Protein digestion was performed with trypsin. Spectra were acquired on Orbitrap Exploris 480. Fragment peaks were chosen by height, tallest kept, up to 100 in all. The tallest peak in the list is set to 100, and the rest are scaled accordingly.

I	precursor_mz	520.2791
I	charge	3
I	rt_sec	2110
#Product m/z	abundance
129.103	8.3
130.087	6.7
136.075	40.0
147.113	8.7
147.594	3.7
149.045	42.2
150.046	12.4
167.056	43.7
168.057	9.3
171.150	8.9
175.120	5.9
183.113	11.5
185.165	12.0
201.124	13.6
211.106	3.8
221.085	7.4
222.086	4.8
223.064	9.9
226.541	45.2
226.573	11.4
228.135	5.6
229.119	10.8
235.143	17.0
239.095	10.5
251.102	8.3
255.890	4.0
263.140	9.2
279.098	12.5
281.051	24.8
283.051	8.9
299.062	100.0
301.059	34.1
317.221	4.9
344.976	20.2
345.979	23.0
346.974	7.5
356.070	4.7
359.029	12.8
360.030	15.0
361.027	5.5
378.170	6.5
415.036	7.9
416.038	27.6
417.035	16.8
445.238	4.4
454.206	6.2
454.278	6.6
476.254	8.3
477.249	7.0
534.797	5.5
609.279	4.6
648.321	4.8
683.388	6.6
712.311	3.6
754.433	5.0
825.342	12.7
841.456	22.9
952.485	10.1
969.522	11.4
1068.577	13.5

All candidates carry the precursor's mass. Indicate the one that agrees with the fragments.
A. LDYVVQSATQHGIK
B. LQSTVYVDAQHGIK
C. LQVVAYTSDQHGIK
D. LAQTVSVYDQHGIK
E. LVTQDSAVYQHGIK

Selected: A, LDYVVQSATQHGIK.

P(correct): 99%
Fragment ions: y1+ at 147.113, y3+ at 317.221, y4+ at 454.278, y6+ at 683.388, y7+ at 754.433, y8+ at 841.456, y9+ at 969.522, y10+ at 1068.577, y10++ at 534.797, b2+ at 229.119, y1-H2O+ at 129.103, y1-NH3+ at 130.087, y9-NH3+ at 952.485, y9-H2O++ at 476.254, b2-H2O+ at 211.106, a2+ at 201.124, DYV internal at 378.170, imm. Y at 136.075